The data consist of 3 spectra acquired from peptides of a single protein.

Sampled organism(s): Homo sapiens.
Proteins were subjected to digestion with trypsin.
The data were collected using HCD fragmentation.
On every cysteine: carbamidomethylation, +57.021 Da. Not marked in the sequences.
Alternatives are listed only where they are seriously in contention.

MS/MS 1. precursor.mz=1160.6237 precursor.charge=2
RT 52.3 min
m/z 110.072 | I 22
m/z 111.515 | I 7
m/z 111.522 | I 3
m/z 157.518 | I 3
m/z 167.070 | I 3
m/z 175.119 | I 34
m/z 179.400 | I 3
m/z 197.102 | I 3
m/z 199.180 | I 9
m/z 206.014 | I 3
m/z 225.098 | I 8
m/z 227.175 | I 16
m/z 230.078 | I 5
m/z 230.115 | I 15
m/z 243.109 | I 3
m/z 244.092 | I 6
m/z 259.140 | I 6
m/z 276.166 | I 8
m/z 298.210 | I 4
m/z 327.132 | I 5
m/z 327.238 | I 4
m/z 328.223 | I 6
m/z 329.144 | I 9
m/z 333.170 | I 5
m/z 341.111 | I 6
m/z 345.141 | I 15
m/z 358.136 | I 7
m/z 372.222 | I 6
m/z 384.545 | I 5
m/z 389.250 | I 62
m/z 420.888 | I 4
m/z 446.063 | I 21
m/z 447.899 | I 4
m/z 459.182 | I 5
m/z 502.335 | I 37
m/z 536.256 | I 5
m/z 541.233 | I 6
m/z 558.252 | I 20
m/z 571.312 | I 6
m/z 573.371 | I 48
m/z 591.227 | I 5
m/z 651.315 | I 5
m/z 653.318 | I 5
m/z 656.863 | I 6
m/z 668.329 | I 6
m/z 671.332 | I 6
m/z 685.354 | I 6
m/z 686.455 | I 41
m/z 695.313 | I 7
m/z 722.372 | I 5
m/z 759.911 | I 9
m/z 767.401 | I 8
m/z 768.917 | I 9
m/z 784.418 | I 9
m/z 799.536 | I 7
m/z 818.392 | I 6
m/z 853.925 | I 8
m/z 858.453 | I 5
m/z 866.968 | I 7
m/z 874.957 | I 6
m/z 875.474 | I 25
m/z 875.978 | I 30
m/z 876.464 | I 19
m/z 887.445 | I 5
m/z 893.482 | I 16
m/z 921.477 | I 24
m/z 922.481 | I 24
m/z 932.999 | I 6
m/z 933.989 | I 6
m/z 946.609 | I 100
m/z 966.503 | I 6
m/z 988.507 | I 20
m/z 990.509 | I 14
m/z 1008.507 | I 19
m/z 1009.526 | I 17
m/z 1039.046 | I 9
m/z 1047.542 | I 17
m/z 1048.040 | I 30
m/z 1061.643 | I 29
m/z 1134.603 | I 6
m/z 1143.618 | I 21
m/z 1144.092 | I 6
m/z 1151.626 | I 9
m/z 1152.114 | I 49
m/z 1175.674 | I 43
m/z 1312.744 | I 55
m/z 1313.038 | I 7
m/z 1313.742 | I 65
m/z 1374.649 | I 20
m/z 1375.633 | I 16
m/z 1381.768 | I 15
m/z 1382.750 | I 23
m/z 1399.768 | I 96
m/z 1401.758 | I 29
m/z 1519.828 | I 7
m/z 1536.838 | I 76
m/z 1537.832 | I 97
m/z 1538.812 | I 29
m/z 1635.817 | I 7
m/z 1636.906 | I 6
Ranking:
- LLTQDNVHSHNDFLLAILTR (prob. 99%)
Ion assignments: 946.609 [y(8)], 1537.832 [y(13) M+1], 1399.768 [y(12)], 1536.838 [y(13)], 1313.742 [y(11) M+1], 389.250 [y(3)], 1312.744 [y(11)], 1152.114 [precursor-NH3 2+], 573.371 [y(5)], 1175.674 [y(10)], 686.455 [y(6)], 502.335 [y(4)], 175.119 [y(1)], 1048.040 [y(18) 2+ M+1], 875.978 [y(15) 2+ M+1], 1061.643 [y(9)], 875.474 [y(15) 2+], 922.481 [b(8) M+1], 921.477 [b(8)], 1382.750 [y(12)-NH3], 110.072 [immonium H], 988.507 [y(17)-NH3 2+], 1374.649 [b(12)], 1008.507 [b(9)], 1047.542 [y(18) 2+], 227.175 [b(2)], 893.482 [a(8)], 1381.768 [y(12)-H2O], 230.115 [int(TQ)], 345.141 [int(TQD)], 990.509 [b(9)-H2O], 1151.626 [precursor-H2O 2+], 759.911 [y(13)-H2O 2+], 768.917 [y(13) 2+], 784.418 [b(7)], 329.144 [int(DNV)], 199.180 [a(2)], 225.098 [int(HS)], 276.166 [y(2)], 767.401 [b(7)-NH3], 866.968 [y(15)-NH3 2+], 799.536 [y(7)], 358.136 [int(QDN)], 372.222 [y(3)-NH3], 259.140 [y(2)-NH3], 685.354 [b(6)], 966.503 [b(17) 2+], 328.223 [b(3)], 571.312 [b(5)], 668.329 [b(6)-NH3], 244.092 [int(QD)], 459.182 [int(TQDN)], 327.132 [int(TQD-H2O)], 230.078 [int(DN)], 298.210 [int(LLA)], 197.102 [int(HS-CO)]

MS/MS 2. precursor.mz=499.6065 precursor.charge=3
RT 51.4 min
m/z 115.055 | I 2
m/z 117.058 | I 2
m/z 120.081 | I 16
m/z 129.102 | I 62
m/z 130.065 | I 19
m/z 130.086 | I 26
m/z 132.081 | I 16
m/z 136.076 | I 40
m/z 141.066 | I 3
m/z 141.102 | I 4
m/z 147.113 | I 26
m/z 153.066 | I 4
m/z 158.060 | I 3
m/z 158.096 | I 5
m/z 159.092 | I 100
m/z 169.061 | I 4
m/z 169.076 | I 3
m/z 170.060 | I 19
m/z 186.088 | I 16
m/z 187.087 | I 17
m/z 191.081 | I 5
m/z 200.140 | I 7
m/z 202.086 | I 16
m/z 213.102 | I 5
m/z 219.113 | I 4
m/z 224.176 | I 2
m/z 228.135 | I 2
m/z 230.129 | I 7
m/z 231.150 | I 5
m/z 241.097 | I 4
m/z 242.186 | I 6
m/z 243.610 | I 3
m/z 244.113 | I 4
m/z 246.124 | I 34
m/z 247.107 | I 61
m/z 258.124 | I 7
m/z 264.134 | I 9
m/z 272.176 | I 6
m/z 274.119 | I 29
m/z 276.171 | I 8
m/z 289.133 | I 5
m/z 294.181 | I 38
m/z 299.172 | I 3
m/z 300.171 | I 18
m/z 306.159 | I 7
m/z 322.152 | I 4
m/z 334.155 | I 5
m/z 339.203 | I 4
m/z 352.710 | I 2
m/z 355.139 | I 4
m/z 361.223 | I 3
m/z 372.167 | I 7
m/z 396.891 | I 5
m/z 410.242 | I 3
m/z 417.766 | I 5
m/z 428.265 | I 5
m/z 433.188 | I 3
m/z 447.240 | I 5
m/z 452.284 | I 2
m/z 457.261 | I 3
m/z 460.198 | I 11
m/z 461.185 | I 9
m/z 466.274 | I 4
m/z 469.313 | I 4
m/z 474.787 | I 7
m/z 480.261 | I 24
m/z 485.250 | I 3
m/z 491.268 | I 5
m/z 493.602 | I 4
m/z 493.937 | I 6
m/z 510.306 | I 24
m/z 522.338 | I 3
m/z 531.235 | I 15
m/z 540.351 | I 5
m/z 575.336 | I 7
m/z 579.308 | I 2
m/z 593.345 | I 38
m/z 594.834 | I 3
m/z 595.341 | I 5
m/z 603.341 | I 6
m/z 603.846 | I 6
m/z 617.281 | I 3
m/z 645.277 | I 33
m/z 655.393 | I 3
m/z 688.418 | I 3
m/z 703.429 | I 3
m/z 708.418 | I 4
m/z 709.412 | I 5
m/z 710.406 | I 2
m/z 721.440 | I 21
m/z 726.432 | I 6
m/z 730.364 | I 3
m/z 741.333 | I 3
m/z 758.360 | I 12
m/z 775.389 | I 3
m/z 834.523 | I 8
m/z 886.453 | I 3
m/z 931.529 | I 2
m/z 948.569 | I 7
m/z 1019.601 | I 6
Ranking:
- QYWANLKLWFK (prob. 99%)
Ion assignments: 159.092 [immonium W], 129.102 [y(1)-H2O], 136.076 [immonium Y], 294.181 [y(2)], 593.345 [y(4)], 645.277 [b(5)-H2O], 274.119 [b(2)-H2O], 147.113 [y(1)], 130.086 [y(1)-NH3], 480.261 [y(3)], 510.306 [y(8) 2+], 721.440 [y(5)], 300.171 [int(LW)], 120.081 [immonium F], 186.088 [int(AN)], 531.235 [b(4)-H2O], 758.360 [b(6)-H2O], 460.198 [b(3)-H2O], 264.134 [a(2)], 461.185 [b(3)-NH3], 834.523 [y(6)], 276.171 [y(2)-H2O], 948.569 [y(7)], 372.167 [int(WAN)], 306.159 [int(WF-CO)], 230.129 [int(WA-CO)], 200.140 [int(NL-CO)], 575.336 [y(4)-H2O], 258.124 [int(WA)], 474.787 [y(7) 2+], 603.846 [y(9) 2+ M+1], 603.341 [y(9) 2+], 493.937 [precursor-H2O 3+ M+1], 1019.601 [y(8)], 242.186 [int(LK)], 272.176 [int(LW-CO)], 447.240 [int(LWF)], 334.155 [int(WF)], 428.265 [int(KLW)], 417.766 [y(6) 2+], 493.602 [precursor-H2O 3+], 469.313 [int(NLKL)], 466.274 [y(7)-NH3 2+], 299.172 [int(ANL)], 594.834 [y(9)-NH3 2+], 485.250 [int(WANL)], 361.223 [y(5) 2+], 886.453 [b(7)-H2O], 228.135 [int(NL)], 352.710 [y(5)-NH3 2+]

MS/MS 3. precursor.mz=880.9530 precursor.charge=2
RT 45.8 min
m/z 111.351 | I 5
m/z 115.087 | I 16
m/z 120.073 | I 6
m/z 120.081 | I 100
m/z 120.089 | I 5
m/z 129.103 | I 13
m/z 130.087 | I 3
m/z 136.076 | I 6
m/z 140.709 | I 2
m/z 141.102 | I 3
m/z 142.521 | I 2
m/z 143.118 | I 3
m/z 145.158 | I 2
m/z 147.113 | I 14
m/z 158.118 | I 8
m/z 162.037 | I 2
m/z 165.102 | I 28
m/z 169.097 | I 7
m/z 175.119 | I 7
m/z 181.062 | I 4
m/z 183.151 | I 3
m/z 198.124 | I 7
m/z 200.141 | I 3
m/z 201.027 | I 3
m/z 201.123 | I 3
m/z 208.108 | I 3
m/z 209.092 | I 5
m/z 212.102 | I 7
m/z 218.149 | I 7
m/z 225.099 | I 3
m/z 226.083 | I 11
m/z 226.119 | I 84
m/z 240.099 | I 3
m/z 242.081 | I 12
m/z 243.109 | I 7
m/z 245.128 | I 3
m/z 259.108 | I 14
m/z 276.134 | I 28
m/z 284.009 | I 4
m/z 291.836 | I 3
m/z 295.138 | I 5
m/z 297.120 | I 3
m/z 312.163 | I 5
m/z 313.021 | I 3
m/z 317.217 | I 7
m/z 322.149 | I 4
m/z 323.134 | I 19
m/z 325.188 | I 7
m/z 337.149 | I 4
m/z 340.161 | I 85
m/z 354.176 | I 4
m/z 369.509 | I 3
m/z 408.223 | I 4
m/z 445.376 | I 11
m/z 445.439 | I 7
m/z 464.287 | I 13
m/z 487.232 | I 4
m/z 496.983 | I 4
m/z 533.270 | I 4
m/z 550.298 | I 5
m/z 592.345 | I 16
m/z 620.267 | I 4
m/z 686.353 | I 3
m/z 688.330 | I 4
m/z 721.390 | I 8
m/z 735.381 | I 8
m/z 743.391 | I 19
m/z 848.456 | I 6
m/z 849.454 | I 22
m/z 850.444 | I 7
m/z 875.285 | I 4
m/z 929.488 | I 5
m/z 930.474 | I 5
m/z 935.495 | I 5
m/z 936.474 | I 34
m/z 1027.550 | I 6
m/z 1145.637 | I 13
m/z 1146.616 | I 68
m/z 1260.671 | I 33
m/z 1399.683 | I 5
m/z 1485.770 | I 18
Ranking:
- FQPQNPLSGAQ(+0.98)QFVAK (prob. 98%)
Ion assignments: 120.081 [immonium F], 340.161 [int(PQN)], 226.119 [int(QP)], 1146.616 [y(11)], 936.474 [y(9)], 1260.671 [y(12)], 276.134 [b(2)], 849.454 [y(8)], 743.391 [y(14) 2+], 1485.770 [y(14)], 592.345 [y(5)], 147.113 [y(1)], 259.108 [b(2)-NH3], 464.287 [y(4)], 129.103 [y(1)-H2O], 721.390 [y(6)], 218.149 [y(2)], 198.124 [int(QP-CO)], 212.102 [int(NP)], 243.109 [int(QN)], 325.188 [int(NPL)], 317.217 [y(3)], 550.298 [int(PQNPL)], 354.176 [int(QPQ)], 686.353 [y(13)-NH3 2+], 200.141 [y(2)-H2O], 201.123 [y(2)-NH3], 130.087 [y(1)-NH3]

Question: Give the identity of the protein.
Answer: Transcriptional adapter 1 (TADA1, Q96BN2).

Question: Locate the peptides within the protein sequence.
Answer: QYWANLKLWFK (25-35), LLTQDNVHSHNDFLLAILTR (50-69), FQPQNPLSGAQQFVAK (113-128).

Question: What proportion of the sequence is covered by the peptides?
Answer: Of the 335 residues in the protein, the peptides cover 47, or 14%.